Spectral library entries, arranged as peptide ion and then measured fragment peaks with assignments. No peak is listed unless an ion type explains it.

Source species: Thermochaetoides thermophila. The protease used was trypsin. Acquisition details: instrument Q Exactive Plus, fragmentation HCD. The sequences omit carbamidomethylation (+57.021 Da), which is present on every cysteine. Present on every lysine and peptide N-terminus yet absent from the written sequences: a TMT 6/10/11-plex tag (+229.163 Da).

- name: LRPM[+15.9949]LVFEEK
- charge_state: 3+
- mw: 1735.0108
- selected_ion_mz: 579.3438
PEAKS
(120.08 3) "imm(F)"|(230.17 7) "cleaved tag"
(290.19 1) "b3-NH3 2+"|(363.71 2) "b4-NH3 2+"
(376.27 6) "y1"|(478.30 2) "b6 2+"
(482.33 2) "b2-NH3"|(505.32 7) "y2"
(558.01 100) "precursor-CH4SO 3+"|(573.34 3) "precursor-H2O 3+"
(616.35 2) "b8 2+"|(634.36 7) "y3"
(726.42 2) "b4-NH3"|(781.43 12) "y4"
(839.50 2) "b5-NH3"|(880.50 3) "y5"
Posterior probability: 0.99

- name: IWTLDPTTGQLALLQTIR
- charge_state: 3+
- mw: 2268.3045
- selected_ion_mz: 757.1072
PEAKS
(101.07 2) "imm(Q)"|(158.09 2) "y1-NH3"
(159.08 3) "internal-TG"|(171.11 5) "internal-PT-CO"
(175.12 8) "y1"|(181.10 6) "internal-PT-H2O"
(185.13 2) "internal-LA"|(186.09 4) "internal-GQ"
(199.11 4) "internal-PT"|(229.12 2) "internal-LD"
(230.17 4) "cleaved tag"|(242.15 2) "internal-QL"
(287.13 6) "internal-TGQ"|(288.20 3) "y2"
(299.17 2) "internal-GQL"|(315.26 3) "a1"
(343.25 9) "b1"|(389.25 7) "y3"
(485.23 6) "internal-PTTGQ"|(500.28 2) "y4-NH3"
(517.31 15) "y4"|(519.33 2) "y9-H2O 2+"
(529.33 7) "b2"|(598.32 2) "internal-PTTGQL"
(612.37 4) "b3-H2O"|(725.46 3) "b4-H2O"
(814.51 55) "y7"|(858.49 100) "b5"
(927.60 24) "y8"|(955.54 2) "b6"
(1038.58 5) "b7-H2O"|(1055.66 7) "y9"
(1095.65 3) "y10-NH3"|(1112.68 14) "y10"
(1157.64 2) "b8"|(1213.73 7) "y11"
(1314.77 2) "y12"|(1342.72 3) "b10"
Posterior probability: 0.99

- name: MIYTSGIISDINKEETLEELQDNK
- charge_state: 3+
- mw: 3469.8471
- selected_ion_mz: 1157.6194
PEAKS
(230.17 100) "cleaved tag"|(333.21 19) "a1"
(361.21 64) "b1"|(376.27 23) "y1"
(446.30 12) "a2"|(474.29 55) "b2"
(490.32 96) "y2"|(605.34 29) "y3"
(637.36 36) "b3"|(733.40 26) "y4"
(738.40 28) "b4"|(825.44 16) "b5"
(846.49 25) "y5"|(882.46 27) "b6"
(948.03 15) "b13 2+"|(967.54 12) "y12 2+"
(975.53 17) "y6"|(995.54 32) "b7"
(1012.55 15) "b14 2+"|(1024.55 13) "y13 2+"
(1025.05 19) "y13 2+ M+1"|(1077.08 16) "b15 2+"
(1077.58 31) "b15 2+ M+1"|(1081.09 48) "y14 2+"
(1104.57 24) "y7"|(1108.63 20) "b8"
(1127.60 14) "b16 2+"|(1138.61 11) "y15 2+"
(1151.62 16) "precursor-H2O 3+"|(1151.95 69) "precursor-NH3 3+"
(1182.13 13) "y16 2+"|(1184.15 8) "b17 2+"
(1184.65 13) "b17 2+ M+1"|(1217.66 11) "y8"
(1238.67 12) "y17 2+"|(1248.67 11) "b18 2+"
(1249.17 21) "b18 2+ M+1"|(1310.69 24) "b10"
(1318.70 13) "y9"|(1323.72 10) "y19 2+"
(1417.75 17) "y21 2+"|(1447.74 9) "y10"
(1491.27 26) "b22 2+"|(1499.29 13) "y22 2+"
(1576.79 7) "y11"
Posterior probability: 0.99

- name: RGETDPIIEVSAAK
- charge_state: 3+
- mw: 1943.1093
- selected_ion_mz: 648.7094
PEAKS
(183.15 5) "internal-PI-CO"|(211.14 5) "internal-PI"
(230.17 12) "cleaved tag"|(243.13 6) "internal-IE"
(376.27 24) "y1"|(385.70 4) "b5-H2O 2+"
(394.71 100) "b5 2+"|(443.23 22) "b6 2+"
(447.31 31) "y2"|(453.27 4) "internal-PIIE"
(499.78 34) "b7 2+"|(518.35 28) "y3"
(556.32 24) "b8 2+"|(605.38 74) "y4"
(620.84 55) "b9 2+"|(670.37 10) "b10 2+"
(704.45 26) "y5"|(704.88 6) "b11-H2O 2+"
(713.89 7) "b11 2+"|(740.40 3) "b12-H2O 2+"
(771.38 5) "b5-NH3"|(788.41 36) "b5"
(815.48 5) "y6-H2O"|(833.49 28) "y6"
(885.46 3) "b6"|(946.58 12) "y7"
(970.55 8) "a7"|(998.55 19) "b7"
(1111.63 5) "b8"|(1156.71 14) "y9"
(1240.67 9) "b9"
Posterior probability: 0.99

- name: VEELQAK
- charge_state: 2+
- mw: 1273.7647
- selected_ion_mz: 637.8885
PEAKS
(230.17 100) "cleaved tag"|(301.24 38) "a1"
(329.24 48) "b1"|(376.27 43) "y1"
(430.28 11) "a2"|(447.31 49) "y2"
(458.28 44) "b2"|(558.34 7) "y3-NH3"
(559.33 15) "a3"|(575.37 46) "y3"
(587.32 63) "b3"|(628.88 26) "precursor-H2O 2+"
(629.38 34) "precursor-NH3 2+"|(672.41 11) "a4"
(688.45 47) "y4"|(700.41 50) "b4"
(799.48 6) "y5-H2O"|(800.48 9) "y5-NH3"
(817.50 44) "y5"|(828.47 60) "b5"
(899.50 35) "b6"|(928.52 10) "y6-H2O"
(946.54 99) "y6"
Posterior probability: 0.99